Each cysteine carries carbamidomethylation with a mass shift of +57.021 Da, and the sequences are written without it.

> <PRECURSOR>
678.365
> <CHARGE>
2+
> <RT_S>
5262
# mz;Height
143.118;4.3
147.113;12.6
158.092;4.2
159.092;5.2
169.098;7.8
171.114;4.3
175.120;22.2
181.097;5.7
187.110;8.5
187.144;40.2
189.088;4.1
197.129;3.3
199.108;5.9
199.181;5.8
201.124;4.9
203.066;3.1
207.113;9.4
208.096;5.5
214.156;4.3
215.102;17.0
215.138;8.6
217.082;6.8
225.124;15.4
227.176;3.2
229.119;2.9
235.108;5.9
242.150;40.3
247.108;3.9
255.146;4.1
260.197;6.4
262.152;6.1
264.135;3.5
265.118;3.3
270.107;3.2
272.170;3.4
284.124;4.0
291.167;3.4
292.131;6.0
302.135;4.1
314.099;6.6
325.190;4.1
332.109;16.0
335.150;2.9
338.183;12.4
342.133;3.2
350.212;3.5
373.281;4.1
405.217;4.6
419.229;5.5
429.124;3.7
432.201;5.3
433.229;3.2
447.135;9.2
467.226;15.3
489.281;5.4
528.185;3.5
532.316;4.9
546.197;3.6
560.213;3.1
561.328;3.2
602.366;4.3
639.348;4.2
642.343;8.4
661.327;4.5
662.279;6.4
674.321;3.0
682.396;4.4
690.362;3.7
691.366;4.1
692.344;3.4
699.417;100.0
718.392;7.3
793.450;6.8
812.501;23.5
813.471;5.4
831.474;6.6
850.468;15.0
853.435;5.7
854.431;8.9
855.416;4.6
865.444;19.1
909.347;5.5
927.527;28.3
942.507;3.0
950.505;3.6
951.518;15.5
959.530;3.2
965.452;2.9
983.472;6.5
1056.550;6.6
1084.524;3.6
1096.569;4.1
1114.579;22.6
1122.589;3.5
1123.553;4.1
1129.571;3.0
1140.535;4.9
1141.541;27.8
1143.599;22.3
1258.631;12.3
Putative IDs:
- LQYTGN[Deamidated]GTFLIK: 0.95
Theoretical neutral mass: 1354.7133 Da
Share of listed intensity explained: 17%
Bonds covered: 7 of 11
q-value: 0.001
Observed mass: 1354.715 Da
Order not fixed by the main ion series: L1-Q2, N6-F9
Ion assignments: {"147.11": "y1", "214.16": "a2", "225.12": "b2-NH3", "242.15": "b2", "260.20": "y2", "373.28": "y3", "405.22": "b3", "793.45": "y7", "850.47": "y8", "951.52": "y9", "1096.57": "y10-H2O", "1114.58": "y10"}

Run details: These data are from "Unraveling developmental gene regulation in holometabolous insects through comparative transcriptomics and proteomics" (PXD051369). The biological material was derived from Bombyx mori. Experimental condition: material: whole animal; time: pupa, day 3 post-pupation; stage: pupa. Digestion: trypsin. Instrument: Orbitrap Exploris 480 (fragmentation by HCD).